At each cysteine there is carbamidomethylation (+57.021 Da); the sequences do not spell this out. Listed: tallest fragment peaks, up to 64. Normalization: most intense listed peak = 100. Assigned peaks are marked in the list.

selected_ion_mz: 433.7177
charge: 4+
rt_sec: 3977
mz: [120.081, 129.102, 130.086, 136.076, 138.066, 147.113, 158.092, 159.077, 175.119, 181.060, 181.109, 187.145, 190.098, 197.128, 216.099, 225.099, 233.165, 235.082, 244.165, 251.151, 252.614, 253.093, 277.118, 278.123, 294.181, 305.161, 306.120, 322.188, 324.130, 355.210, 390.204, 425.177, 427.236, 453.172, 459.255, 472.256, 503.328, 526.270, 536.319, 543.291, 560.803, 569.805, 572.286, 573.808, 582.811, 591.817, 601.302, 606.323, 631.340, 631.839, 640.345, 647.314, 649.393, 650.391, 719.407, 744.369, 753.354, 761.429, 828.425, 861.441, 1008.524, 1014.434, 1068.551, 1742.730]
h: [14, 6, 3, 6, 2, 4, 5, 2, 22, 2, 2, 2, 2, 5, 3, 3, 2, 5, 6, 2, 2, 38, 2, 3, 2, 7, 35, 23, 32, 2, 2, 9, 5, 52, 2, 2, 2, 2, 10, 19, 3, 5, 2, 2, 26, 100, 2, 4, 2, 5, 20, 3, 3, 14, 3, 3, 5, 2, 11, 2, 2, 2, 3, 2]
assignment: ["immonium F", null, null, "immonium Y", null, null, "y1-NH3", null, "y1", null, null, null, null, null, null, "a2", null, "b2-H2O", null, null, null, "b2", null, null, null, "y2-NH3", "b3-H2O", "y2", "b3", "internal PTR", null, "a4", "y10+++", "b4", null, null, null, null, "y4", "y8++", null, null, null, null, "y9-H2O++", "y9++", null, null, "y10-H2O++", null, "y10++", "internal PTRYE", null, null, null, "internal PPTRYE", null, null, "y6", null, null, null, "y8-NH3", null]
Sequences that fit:
* HDAEPPTRYETLFR (confidence 99%)
Molecular formula: C77H114N22O24
Intensity explained: 79%
Protein match: Mitochondrial adenyl nucleotide antiporter SLC25A24 (Slc25a24, Q8BMD8)
Protein positions: 16-29
Protein's organism: Mus musculus
Order not fixed by the main ion series: H1-D2, T7-R8, Y9-E10, T11-L12

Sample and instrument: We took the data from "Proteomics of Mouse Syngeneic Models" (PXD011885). Biological source: Mus musculus. Sample conditions: strain: 4T1; tumor type: breast cancer; extract: membrane-enriched fraction. Digestion was done with trypsin. Which instrument and fragmentation? Q Exactive and HCD.